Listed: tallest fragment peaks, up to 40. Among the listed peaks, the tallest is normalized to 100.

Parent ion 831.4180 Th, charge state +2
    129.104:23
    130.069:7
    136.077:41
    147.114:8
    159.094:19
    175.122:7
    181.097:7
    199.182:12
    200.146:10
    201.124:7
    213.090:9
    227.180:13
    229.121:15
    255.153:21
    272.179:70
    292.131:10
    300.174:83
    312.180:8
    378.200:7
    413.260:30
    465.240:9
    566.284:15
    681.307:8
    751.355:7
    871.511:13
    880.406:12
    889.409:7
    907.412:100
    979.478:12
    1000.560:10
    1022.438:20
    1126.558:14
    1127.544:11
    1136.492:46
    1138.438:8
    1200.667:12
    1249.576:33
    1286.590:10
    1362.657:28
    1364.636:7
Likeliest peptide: WLLLNDPEDTSSGSK [0.99]
Modified residues: none
Elemental formula: C72H112N18O27
Calculated monoisotopic mass: 1660.7944 Da
Cleavages seen: 10 of 14
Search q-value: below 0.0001
Protein match: Myoferlin (MYOF, Q9NZM1)
Residues whose order the peaks leave open: W1-L2, P7-E8, S12-S14
Annotation: 129.104 y1-H2O, 147.114 y1, 159.094 immonium W, 199.182 int. LL-CO, 213.090 int. DP, 227.180 int. LL, 272.179 a2, 300.174 b2, 378.200 y4, 413.260 b3, 465.240 y5, 566.284 y6, 681.307 y7, 889.409 y9-H2O, 907.412 y9, 1022.438 y10, 1136.492 y11, 1249.576 y12, 1362.657 y13

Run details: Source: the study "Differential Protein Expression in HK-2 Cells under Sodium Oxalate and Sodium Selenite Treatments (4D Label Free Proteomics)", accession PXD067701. The material is from Homo sapiens. Experimental condition: strain: HK-2; material: cells; treatment: sodium oxalate. The protein sample was treated with trypsin for digestion. These are HCD spectra acquired on Q Exactive.